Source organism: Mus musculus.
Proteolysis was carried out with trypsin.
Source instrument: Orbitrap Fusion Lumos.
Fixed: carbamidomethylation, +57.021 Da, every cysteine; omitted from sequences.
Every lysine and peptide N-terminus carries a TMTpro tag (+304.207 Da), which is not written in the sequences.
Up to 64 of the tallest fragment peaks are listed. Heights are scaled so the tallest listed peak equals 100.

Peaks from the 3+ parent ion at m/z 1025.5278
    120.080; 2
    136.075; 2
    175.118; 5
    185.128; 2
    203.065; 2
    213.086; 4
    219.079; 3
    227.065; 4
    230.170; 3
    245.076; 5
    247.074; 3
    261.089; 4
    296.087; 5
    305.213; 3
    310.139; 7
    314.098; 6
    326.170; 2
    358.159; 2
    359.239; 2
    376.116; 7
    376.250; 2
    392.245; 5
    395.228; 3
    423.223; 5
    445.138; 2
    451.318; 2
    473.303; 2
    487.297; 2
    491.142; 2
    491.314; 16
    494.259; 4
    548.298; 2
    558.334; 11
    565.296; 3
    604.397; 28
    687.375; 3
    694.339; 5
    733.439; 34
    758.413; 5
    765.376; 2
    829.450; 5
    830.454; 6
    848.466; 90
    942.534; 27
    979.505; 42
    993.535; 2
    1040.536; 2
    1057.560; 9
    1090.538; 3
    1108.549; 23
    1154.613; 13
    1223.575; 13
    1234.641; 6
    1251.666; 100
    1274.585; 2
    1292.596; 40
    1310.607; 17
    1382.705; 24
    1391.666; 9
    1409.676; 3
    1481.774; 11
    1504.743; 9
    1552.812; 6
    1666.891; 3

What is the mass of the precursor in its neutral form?
3073.562 Da, where the mass equals 3 times (m/z − 1.00728).

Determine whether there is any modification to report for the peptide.
Nope.

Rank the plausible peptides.
SVLEDMEDSVLAVMPPDIAAEAQALR
Confidence: very high, 99%

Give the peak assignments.
y1 175.118, y3 359.239, y4 487.297, y5 558.334, y6 687.375, y7 758.413, y8 829.450, y9 942.534, y10 1057.560, y11 1154.613, y12 1251.666, y13 1382.705, y14 1481.774, y15 1552.812, b1 392.245, b2 491.314, b3 604.397, b4 733.439, b5 848.466, b6 979.505, b7 1108.549, b8 1223.575, b9 1310.607, b10 1409.676, y10-NH3 1040.536, y12-NH3 1234.641, b2-H2O 473.303, b5-H2O 830.454, b7-H2O 1090.538, b9-H2O 1292.596, b10-H2O 1391.666, b11-H2O 1504.743, int(LA) 185.128, int(DS) 203.065, int(PD) 213.086, int(DM-CO) 219.079, int(ED-H2O) 227.065, int(ED) 245.076, int(DM) 247.074, int(ME) 261.089, int(PPD) 310.139, int(PDI) 326.170, int(LED) 358.159, int(EDM) 376.116, int(PPDI) 423.223, int(DMED) 491.142, int(PPDIA) 494.259, int(PPDIAA) 565.296, cleaved tag 305.213

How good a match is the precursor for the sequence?
The error is -0.7 ppm relative to the theoretical m/z of 1025.5285.

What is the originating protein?
E3 ubiquitin-protein ligase HUWE1 (Huwe1, Q7TMY8), residues 3072 to 3097.

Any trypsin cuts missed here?
None were missed.